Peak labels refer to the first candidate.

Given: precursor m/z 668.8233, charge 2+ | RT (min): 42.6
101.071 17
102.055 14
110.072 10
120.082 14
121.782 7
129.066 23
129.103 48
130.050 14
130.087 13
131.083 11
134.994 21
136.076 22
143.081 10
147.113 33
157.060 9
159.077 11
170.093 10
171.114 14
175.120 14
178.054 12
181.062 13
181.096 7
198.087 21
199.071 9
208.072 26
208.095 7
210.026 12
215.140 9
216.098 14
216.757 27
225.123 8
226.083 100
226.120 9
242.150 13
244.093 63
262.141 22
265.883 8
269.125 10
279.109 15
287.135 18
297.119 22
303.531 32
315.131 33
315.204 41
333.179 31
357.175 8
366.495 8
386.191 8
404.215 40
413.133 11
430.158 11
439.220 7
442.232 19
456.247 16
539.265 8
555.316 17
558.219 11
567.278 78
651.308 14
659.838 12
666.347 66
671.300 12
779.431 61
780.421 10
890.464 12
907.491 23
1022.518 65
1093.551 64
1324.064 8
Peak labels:
- 147.113: y1
- 262.141: y2
- 333.179: y3
- 404.215: y4
- 567.278: y5
- 666.347: y6
- 779.431: y7
- 907.491: y8
- 1022.518: y9
- 1093.551: y10
- 157.060: b1
- 244.093: b2
- 315.131: b3
- 430.158: b4
- 558.219: b5
- 671.300: b6
- 129.103: y1-H2O
- 130.087: y1-NH3
- 890.464: y8-NH3
- 226.083: b2-H2O
- 297.119: b3-H2O
- 413.133: b4-NH3
- 129.066: a1
- 216.098: a2
- 287.135: a3
- 131.083: internal SA-CO
- 143.081: internal AA
- 159.077: internal SA
- 242.150: internal QL
- 357.175: internal DQL
- 456.247: internal DQLV
- 101.071: imm(Q)
- 136.076: imm(Y)
Potential peptides:
  (+42.01)-NSADQLVYAADK, very likely
Modifications: acetylation on the N-terminus
Elemental formula: C57H89N15O22
Matched intensity: 67%
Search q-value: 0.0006
Residues the ladder does not order: none

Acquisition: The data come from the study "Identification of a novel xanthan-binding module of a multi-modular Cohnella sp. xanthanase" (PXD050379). Organism(s): Cohnella sp. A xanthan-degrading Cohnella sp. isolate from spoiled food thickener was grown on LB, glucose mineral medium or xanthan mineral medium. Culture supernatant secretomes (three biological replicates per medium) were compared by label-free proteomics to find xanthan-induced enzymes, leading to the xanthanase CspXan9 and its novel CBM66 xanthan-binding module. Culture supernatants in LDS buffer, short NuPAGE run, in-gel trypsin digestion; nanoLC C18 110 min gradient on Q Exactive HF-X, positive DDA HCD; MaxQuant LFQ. The sample: strain: 56 VKM B-36720; genome: JAZDQE000000000; material: culture supernatant (secretome); extract: in-gel tryptic digest. Enzymatic digestion was performed using trypsin. Fragmentation mode: HCD.